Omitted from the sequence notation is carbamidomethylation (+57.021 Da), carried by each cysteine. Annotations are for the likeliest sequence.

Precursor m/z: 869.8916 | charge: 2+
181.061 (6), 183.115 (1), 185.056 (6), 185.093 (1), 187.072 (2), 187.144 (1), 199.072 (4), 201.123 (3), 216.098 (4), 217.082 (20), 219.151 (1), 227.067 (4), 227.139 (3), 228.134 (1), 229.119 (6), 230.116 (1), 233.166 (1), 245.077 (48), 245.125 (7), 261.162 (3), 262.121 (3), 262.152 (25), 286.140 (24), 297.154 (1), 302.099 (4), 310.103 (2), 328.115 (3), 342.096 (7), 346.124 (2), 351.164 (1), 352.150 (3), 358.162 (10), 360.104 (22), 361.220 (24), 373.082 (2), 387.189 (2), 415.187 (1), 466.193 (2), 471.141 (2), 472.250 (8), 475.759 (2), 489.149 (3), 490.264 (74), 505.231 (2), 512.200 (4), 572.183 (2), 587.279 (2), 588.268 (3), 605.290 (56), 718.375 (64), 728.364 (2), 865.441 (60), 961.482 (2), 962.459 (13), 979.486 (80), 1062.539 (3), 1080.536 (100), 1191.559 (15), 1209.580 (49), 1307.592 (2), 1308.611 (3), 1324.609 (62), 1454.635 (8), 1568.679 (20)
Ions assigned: [(201.12, "internal LD-CO"), (216.10, "internal TN"), (217.08, "internal DE-CO"), (227.07, "internal DE-H2O"), (229.12, "internal LD"), (233.17, "internal FL-CO"), (245.08, "internal DE"), (245.13, "y2-NH3"), (261.16, "internal FL"), (262.12, "internal NF"), (262.15, "y2"), (286.14, "b3"), (328.12, "internal DET-H2O"), (342.10, "internal DED-H2O"), (346.12, "internal DET"), (358.16, "internal LDE"), (360.10, "internal DED"), (361.22, "y3"), (387.19, "a4"), (415.19, "b4"), (472.25, "y4-H2O"), (489.15, "internal DEDE"), (490.26, "y4"), (505.23, "internal FLDE"), (512.20, "b5-H2O"), (587.28, "y5-H2O"), (588.27, "y5-NH3"), (605.29, "y5"), (718.38, "y6"), (865.44, "y7"), (961.48, "y8-H2O"), (962.46, "y8-NH3"), (979.49, "y8"), (1080.54, "y9"), (1191.56, "y10-H2O"), (1209.58, "y10"), (1324.61, "y11"), (1568.68, "y13")]
Best candidate: GLDEDETNFLDEVSR (very high, 99%)
PTMs: none
Formula: C72H111N19O31
Calculated mass: 1737.7693 Da
Precursor mass error: -0.4 ppm
Explained intensity: 93%
Bonds covered: 12 of 14
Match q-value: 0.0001
Protein: PSME3-interacting protein (PSME3IP1, Q9GZU8)
Residues: 81-95
Protein's organism: Homo sapiens

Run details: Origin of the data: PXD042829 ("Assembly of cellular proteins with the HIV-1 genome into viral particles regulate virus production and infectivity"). The biological source of the sample is Homo sapiens. Conditions of this sample: strain: SupT1; material: whole-cell lysate; dataset: whole-cell proteome. Peptides were produced with trypsin as the protease. Spectra were acquired on Q Exactive. Fragment m/z values are singly charged equivalents where a charge could be assigned, and as recorded otherwise.